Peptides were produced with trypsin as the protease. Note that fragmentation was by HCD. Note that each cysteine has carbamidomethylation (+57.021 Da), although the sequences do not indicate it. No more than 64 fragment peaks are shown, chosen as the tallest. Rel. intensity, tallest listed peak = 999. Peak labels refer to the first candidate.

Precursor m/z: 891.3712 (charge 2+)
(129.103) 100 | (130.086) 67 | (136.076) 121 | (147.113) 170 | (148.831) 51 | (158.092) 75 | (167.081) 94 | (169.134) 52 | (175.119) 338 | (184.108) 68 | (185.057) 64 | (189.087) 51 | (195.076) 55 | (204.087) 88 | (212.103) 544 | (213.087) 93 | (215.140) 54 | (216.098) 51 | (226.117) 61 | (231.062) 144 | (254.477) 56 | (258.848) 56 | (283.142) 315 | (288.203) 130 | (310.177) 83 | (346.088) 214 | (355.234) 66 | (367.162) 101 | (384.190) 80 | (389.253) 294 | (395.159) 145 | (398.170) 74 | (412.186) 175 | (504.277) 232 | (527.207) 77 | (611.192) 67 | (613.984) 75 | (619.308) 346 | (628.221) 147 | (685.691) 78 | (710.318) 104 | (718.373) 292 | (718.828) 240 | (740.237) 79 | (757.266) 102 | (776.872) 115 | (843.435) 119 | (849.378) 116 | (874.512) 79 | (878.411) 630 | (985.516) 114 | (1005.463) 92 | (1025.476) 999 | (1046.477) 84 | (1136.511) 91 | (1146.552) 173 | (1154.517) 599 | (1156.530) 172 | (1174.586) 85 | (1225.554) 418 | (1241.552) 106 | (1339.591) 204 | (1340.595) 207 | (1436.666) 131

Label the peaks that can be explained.
  175.119 y1 +R
  288.203 y2 +L
  389.253 y3 +T
  504.277 y4 +D
  619.308 y5 +D
  718.373 y6 +V
  878.411 y7 +C
  1025.476 y8 +F
  1154.517 y9 +E
  1225.554 y10 +A
  1339.591 y11 +N
  718.828 y12++ +P
  231.062 b2 +DD
  346.088 b3 +D
  628.221 b6 +PNA
  757.266 b7 +E
  158.092 y1-NH3
  1136.511 y9-H2O
  710.318 y12-NH3++
  611.192 b6-NH3
  740.237 b7-NH3
  184.108 internal PN-CO
  212.103 internal PN
  213.087 internal DP
  215.140 internal TL
  283.142 internal PNA
  398.170 internal DPNA
  412.186 internal PNAE
  1340.595 y11 13C

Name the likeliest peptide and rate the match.
DDDPNAEFCVDDTLR
Reliability: confident, 99%

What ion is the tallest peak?
The ion observed at m/z 1025.476 is y8. It represents the last 8 residues (FCVDDTLR), charge 1+.